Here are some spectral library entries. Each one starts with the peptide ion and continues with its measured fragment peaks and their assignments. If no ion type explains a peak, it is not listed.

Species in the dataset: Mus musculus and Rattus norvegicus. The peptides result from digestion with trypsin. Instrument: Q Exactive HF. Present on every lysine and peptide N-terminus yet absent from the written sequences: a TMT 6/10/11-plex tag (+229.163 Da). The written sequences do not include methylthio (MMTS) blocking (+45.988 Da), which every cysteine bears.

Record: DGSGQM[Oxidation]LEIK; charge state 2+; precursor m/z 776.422
230.169 18 cleaved tag
317.200 3 a1
345.195 8 b1
376.273 10 y1
402.216 2 b2
461.253 3 a3
489.248 3 b3
489.357 6 y2
546.269 5 b4
618.400 2 y3
646.330 5 a5
674.326 7 b5
731.483 1 y4
744.423 100 precursor-CH4SO++
757.362 3 b6-CH4SO
767.417 5 precursor-H2O++
999.491 3 b8-CH4SO
1063.487 2 b8
Conf.: very high, 99%